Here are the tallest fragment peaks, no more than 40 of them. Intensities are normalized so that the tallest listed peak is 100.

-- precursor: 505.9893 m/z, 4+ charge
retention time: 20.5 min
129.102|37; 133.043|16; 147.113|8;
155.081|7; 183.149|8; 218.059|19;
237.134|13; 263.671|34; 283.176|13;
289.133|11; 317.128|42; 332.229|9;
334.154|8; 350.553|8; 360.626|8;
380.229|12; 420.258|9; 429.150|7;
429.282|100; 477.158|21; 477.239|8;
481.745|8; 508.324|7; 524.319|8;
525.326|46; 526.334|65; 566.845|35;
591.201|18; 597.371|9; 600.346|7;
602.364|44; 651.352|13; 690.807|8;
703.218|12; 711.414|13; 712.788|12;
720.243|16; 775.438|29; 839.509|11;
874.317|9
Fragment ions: 129.102 -> y1-H2O, 133.043 -> a1, 147.113 -> y1, 155.081 -> int PG, 218.059 -> b2, 263.671 -> y5++, 283.176 -> int PGK, 289.133 -> a3, 317.128 -> b3, 332.229 -> y3, 350.553 -> y10+++, 380.229 -> int PPGK, 420.258 -> y8++, 429.282 -> y4, 477.158 -> b4, 524.319 -> int PIKNA, 525.326 -> y10++, 526.334 -> y5, 566.845 -> y11-H3PO4++, 591.201 -> b5, 597.371 -> y6, 602.364 -> y12-H3PO4++, 651.352 -> y12++, 703.218 -> b6-NH3, 711.414 -> y7, 712.788 -> b12++, 720.243 -> b6, 839.509 -> y8, 874.317 -> b8-H3PO4
Call: C(cam)GVC(cam)NEAT(ph)PIKNAPPGKK
Probability: 0.99
Modifications: carbamidomethylation on C1, carbamidomethylation on C4 and phosphorylation on T8; Error: +0.5 ppm; Intensity explained: 86%; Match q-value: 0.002

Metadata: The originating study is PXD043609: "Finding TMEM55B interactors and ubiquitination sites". The origin of the sample is Homo sapiens. Experimental condition: strain: U2OS; material: cells; genotype: overexpression of TMEM55B-GFP; extract: GFP immunoprecipitation, gel bands. Digestion enzyme: trypsin. Mass spectrometer Orbitrap Fusion Lumos, fragmentation HCD.